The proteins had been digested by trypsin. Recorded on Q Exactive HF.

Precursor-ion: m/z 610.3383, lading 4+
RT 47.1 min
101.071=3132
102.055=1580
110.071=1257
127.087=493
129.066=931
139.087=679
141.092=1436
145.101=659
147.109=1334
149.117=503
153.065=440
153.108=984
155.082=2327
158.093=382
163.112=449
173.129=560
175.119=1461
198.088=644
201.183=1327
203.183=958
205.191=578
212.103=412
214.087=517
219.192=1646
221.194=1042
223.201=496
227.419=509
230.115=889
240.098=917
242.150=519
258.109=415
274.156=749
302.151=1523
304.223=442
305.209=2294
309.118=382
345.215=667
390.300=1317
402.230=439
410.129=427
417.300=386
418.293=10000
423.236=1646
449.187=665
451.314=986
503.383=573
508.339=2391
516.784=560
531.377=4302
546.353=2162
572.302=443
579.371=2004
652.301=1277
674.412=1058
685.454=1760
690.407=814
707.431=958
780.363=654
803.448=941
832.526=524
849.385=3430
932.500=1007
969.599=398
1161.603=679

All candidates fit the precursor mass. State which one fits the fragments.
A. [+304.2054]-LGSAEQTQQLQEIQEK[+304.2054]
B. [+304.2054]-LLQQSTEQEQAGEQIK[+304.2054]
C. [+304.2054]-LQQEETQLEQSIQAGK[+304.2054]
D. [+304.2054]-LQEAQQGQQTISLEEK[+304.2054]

C fits best.

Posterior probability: 99%
Assignments: 418.293 b1, 101.071 immonium Q, 508.339 y2, 305.209 intact tag, 546.353 b2, 579.371 y3, 102.055 immonium E, 390.300 a1, 674.412 b3, 932.500 b5, 451.314 y1, 707.431 y4, 803.448 b4, 690.407 y4-17, 1161.603 b7